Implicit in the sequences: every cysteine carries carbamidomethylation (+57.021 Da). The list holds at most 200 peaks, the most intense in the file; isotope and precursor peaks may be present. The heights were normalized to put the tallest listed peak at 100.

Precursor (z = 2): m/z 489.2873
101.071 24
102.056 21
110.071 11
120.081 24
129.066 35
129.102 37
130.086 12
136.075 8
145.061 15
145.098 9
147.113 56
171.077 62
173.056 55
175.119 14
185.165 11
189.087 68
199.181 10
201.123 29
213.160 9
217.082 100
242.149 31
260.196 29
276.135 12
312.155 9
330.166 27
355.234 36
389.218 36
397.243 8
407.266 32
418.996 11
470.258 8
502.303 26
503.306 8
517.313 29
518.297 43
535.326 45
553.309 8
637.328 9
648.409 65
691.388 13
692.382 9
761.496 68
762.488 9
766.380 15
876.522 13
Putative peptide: TDLIQFIK (confident, 99%)
Elemental formula: C46H76N10O13 | Theoretical neutral mass: 976.5593 Da | Precursor error: +0.7 ppm | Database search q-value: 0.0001 | Neutral mass: 976.560 Da
Marked peaks:
- 147.11: y_1 +K
- 260.20: y_2 +I
- 407.27: y_3 +F
- 535.33: y_4 +Q
- 648.41: y_5 +I
- 761.50: y_6 +L
- 876.52: y_7 +D
- 217.08: b_2 +TD
- 330.17: b_3 +L
- 129.10: y_1-H2O
- 130.09: y_1-NH3
- 517.31: y_4-H2O
- 518.30: y_4-NH3
- 312.16: b_3-H2O
- 189.09: a_2
- 242.15: int(IQ)
- 276.14: int(QF)
- 355.23: int(LIQ)
- 389.22: int(IQF)
- 470.26: int(DLIQ)
- 502.30: int(LIQF)
- 101.07: imm Q
- 120.08: imm F
- 503.31: int(LIQF) isotope

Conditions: Enzyme: trypsin. MS instrument: Q Exactive.